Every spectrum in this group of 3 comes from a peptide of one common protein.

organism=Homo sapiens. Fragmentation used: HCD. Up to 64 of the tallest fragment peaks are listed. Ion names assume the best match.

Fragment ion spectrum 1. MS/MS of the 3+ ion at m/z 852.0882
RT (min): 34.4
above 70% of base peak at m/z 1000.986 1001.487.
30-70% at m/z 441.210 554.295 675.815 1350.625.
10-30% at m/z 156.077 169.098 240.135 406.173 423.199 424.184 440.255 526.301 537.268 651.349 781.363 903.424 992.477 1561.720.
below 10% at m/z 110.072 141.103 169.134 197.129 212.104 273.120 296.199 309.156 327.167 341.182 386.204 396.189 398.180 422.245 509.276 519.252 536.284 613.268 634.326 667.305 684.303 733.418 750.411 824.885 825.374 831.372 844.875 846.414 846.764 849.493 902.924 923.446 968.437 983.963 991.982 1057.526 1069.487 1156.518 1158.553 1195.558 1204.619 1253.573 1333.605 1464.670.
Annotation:
y1 +H 156.077
y3 +NQ 398.180
y5 +SQ 613.268
y6 +A 684.303
y7 +F 831.372
y8 +H 968.437
y9 +T 1069.487
y10 +S 1156.518
y11 +P 1253.573
y12 +P 1350.625
y12²⁺ 675.815
y13 +N 1464.670
y14 +P 1561.720
y14²⁺ 781.363
y15²⁺ +S 824.885
y17²⁺ +VG 902.924
y19²⁺ +PV 1000.986
y20²⁺ +I 1057.526
b2 +PA 169.098
b3 +A 240.135
b4 +S 327.167
b5 +N 441.210
b6 +I 554.295
b7 +P 651.349
b8 +V 750.411
b9 +V 849.493
y12-NH3 1333.605
y12-NH3²⁺ 667.305
y16-NH3²⁺ 844.875
y19-H2O²⁺ 991.982
y19-NH3²⁺ 992.477
b4-H2O 309.156
b5-H2O 423.199
b5-NH3 424.184
b6-H2O 536.284
b6-NH3 537.268
b7-NH3 634.326
a2 141.103
a6 526.301
prec-NH3³⁺ 846.414
int. PV-CO 169.134
int. PV 197.129
int. PN 212.104
int. ASN 273.120
int. PVV 296.199
int. VGSP 341.182
int. ASNI 386.204
int. SPNP 396.189
int. PVVGS 440.255
imm. H 110.072
y17²⁺+i 903.424
y19²⁺+i 1001.487
Candidate: PAASNIPVVGSPNPPSTHFASQNQH - high

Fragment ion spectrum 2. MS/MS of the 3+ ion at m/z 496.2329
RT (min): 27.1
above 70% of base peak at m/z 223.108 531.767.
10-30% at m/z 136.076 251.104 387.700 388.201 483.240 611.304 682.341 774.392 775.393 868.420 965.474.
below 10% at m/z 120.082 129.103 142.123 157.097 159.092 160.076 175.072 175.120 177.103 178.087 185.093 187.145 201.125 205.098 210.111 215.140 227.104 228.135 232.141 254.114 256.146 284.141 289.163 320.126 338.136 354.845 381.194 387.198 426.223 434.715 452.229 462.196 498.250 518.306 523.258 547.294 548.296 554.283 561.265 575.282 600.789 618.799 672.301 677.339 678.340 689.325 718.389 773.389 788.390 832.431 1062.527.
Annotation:
y1 +R 175.120
y2 +N 289.163
y3 +H 426.223
y4 +Q 554.283
y5 +G 611.304
y6 +A 682.341
y7 +W 868.420
y7²⁺ 434.715
y8 +P 965.474
y8²⁺ 483.240
y9 +P 1062.527
y9²⁺ 531.767
y10²⁺ +S 575.282
y11²⁺ +S 618.799
b2 +SY 251.104
b3 +S 338.136
y9-NH3²⁺ 523.258
b3-H2O 320.126
a2 223.108
int. SP-CO 157.097
int. SS 175.072
int. SP 185.093
int. PW-CO 256.146
int. PW 284.141
int. PPW 381.194
int. PPWA 452.229
imm. Y 136.076
imm. W 159.092
Candidate: SYSSPPWAGQHNR - high

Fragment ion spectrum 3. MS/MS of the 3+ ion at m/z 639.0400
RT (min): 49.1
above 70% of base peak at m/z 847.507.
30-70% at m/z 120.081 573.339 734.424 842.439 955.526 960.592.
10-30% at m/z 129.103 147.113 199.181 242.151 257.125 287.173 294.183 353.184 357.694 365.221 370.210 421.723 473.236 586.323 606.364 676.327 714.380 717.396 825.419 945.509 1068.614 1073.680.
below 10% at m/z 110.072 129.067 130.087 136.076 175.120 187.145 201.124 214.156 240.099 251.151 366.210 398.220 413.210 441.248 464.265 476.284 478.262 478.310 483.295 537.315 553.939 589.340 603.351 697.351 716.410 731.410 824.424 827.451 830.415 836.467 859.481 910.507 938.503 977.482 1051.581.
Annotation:
y1 +K 147.113
y2 +F 294.183
y3 +A 365.221
y4 +I 478.310
y5 +Q 606.364
y6 +Q 734.424
y7 +L 847.507
y8 +I 960.592
y9 +L 1073.680
b4 473.236
b5 +L 586.323
b6 +Q 714.380
b6²⁺ 357.694
b7 +Q 842.439
b7²⁺ 421.723
b8 +L 955.526
b8²⁺ 478.262
b9 +I 1068.614
y1-H2O 129.103
y1-NH3 130.087
y5-NH3 589.340
y6-NH3 717.396
b6-NH3 697.351
b7-H2O 824.424
b7-NH3 825.419
b7-NH3²⁺ 413.210
b8-NH3 938.503
b9-NH3 1051.581
int. LQ-CO 214.156
int. LQ 242.151
int. QQ 257.125
int. LQQ 370.210
int. QQIA 441.248
int. LQQL 483.295
imm. F 120.081
Candidate: KQSELQQLILQQIAFK - high

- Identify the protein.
  Transcription factor Dp family member 3 (TFDP3, Q5H9I0).

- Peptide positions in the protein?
  PAASNIPVVGSPNPPSTHFASQNQH (65-89), SYSSPPWAGQHNR (90-102), KQSELQQLILQQIAFK (214-229).

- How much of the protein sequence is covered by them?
  The protein has 405 residues and they cover 54 of them (13%).